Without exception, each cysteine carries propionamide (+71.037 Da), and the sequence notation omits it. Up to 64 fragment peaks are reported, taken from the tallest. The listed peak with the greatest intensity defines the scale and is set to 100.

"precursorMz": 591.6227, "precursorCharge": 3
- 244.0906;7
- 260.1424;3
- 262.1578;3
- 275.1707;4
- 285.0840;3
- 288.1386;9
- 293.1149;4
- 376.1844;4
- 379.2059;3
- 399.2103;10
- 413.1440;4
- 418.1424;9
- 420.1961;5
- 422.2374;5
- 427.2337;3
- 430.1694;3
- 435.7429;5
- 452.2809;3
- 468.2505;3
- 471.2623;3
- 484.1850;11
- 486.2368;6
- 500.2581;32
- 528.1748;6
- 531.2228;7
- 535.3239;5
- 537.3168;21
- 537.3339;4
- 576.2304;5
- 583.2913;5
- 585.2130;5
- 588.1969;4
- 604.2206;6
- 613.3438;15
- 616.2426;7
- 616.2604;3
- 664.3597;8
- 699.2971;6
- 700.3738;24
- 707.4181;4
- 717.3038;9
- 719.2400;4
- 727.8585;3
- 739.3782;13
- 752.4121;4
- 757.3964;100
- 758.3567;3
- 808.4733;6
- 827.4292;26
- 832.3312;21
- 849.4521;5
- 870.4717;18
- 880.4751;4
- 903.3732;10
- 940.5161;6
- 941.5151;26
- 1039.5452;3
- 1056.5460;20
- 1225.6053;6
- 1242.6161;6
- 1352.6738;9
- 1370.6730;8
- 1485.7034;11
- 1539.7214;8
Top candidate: ICDQWDALGSLTHSR (confident, 99%)
Chemical formula: C75H117N23O25S
Monoisotopic mass: 1771.8312 Da
Intensity explained: 67%
Protein match: Alpha-actinin-4 (ACTN4, O43707)
Protein positions: 498-512
Observed mass: 1771.846 Da
Residues whose order the peaks leave open: I1-C2, H13-R15
Annotated peaks:
m/z 244.0906: DQ internal
m/z 260.1424: a2+
m/z 288.1386: b2+
m/z 379.2059: y7++
m/z 399.2103: y3+
m/z 418.1424: CDQ internal
m/z 427.2337: y8-NH3++
m/z 430.1694: DQW internal
m/z 435.7429: y8++
m/z 471.2623: y9++
m/z 486.2368: WDAL internal
m/z 500.2581: y4+
m/z 531.2228: b4+
m/z 604.2206: CDQW internal
m/z 613.3438: y5+
m/z 699.2971: b5-H2O+
m/z 700.3738: y6+
m/z 717.3038: b5+
m/z 739.3782: y7-H2O+
m/z 757.3964: y7+
m/z 832.3312: b6+
m/z 870.4717: y8+
m/z 903.3732: b7+
m/z 941.5151: y9+
m/z 1056.5460: y10+
m/z 1225.6053: y11-NH3+
m/z 1242.6161: y11+
m/z 1352.6738: y12-H2O+
m/z 1370.6730: y12+
m/z 1485.7034: y13+

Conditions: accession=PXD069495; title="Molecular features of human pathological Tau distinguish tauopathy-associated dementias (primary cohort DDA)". Biological source: Homo sapiens. The protein sample was treated with trypsin for digestion. The spectra were recorded on timsTOF Pro.